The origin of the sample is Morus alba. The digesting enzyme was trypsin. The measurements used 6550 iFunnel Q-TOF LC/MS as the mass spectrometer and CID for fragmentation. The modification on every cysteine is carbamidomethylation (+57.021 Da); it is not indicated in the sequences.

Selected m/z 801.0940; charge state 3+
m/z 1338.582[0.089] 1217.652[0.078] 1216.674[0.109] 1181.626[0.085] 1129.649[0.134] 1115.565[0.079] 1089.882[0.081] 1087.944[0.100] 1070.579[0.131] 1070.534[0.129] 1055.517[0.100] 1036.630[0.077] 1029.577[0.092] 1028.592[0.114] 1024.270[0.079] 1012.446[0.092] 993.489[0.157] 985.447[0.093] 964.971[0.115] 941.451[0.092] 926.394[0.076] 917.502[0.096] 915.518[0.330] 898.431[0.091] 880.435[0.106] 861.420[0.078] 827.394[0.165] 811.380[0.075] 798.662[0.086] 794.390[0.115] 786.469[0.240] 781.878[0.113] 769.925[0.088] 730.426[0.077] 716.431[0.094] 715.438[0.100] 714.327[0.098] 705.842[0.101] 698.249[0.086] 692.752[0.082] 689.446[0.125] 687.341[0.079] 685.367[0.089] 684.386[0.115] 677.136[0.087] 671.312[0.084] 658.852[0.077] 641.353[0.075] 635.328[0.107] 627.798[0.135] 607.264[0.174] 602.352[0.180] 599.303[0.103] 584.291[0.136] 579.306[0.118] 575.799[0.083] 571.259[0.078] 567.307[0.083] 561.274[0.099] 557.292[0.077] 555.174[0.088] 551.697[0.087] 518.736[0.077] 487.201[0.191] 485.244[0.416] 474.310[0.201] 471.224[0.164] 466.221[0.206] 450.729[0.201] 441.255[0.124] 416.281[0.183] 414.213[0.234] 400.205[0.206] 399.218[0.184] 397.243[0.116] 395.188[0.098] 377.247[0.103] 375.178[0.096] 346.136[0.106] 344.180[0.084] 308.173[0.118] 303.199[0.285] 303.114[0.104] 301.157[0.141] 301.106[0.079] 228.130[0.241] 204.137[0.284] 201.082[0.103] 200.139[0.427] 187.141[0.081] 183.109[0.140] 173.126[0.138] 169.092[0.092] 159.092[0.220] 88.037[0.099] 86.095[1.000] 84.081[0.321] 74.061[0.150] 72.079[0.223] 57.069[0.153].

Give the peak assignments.
74.061 is y1(2+) +K, 204.137 is y2 +G, 303.199 is y3 +V, 416.281 is y4 +I, 602.352 is y6 +EG, 715.438 is y7 +L, 786.469 is y8 +A, 915.518 is y9 +E, 1028.592 is y10 +L, 1129.649 is y11 +T, 1216.674 is y12 +S, 414.213 is b3 +NIW, 485.244 is b4 +A, 599.303 is b5 +N, 714.327 is b6 +D, 827.394 is b7 +L, 898.431 is b8 +A, 880.435 is b8-18, 200.139 is a2, 344.180 is internal TLE, 72.079 is V immonium, 84.081 is K-17 immonium, 86.095 is L/I immonium, 159.092 is W immonium

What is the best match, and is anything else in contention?
NIWANDLASSLSTLEALEGIVGK
Match confidence: confident, 99%

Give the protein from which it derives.
5-methyltetrahydropteroyltriglutamate--homocysteine S-methyltransferase (A0A7M1Y783), residues 297 to 319; number of other genes with the same peptide: 1.

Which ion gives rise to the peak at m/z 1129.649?
The peak at m/z 1129.649 is assigned to y11, which represents the last 11 residues (TLEALEGIVGK), charge 1+.

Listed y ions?
y1, y2, y3, y4, y6, y7, y8, y9, y10, y11 and y12.